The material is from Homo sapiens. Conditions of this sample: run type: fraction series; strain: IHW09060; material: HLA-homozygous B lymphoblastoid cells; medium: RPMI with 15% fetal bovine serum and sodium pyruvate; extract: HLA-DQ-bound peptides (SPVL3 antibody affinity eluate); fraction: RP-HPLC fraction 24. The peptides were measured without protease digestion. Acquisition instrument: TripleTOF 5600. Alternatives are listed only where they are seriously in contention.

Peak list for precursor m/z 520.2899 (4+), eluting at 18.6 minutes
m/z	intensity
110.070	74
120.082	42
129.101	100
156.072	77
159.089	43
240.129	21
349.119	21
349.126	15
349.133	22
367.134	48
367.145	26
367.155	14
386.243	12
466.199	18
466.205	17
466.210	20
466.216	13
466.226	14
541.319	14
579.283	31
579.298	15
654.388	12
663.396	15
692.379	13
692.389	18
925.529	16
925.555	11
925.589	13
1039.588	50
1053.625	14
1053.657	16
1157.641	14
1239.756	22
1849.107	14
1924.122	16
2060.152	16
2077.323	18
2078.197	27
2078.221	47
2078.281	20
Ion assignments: y1+ (156.072), y4+ (541.319), y5+ (654.388), y8+ (925.555), y9+ (1053.657), y10+ (1239.756), y15+ (1849.107), b3+ (367.134), b4+ (466.205), b5+ (579.283), b6+ (692.379), b3-H2O+ (349.126), parent++ (1039.588), parent+ (2078.197), internal KEK (386.243), immonium H (110.070), immonium F (120.082), immonium W (159.089)
First choice: NDHVLLFWKSLALKEKH
Certainty: 99%
Other contenders: none
Modified residues: none | Elemental formula: C98H152N26O24 | Calculated monoisotopic mass: 2077.1473 Da | Precursor mass error: -8.1 ppm | Matched intensity: 52% | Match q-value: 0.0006 | Protein's organism: Homo sapiens | Order not shown by the fragments: N1-D2, S10-A12, K14-K16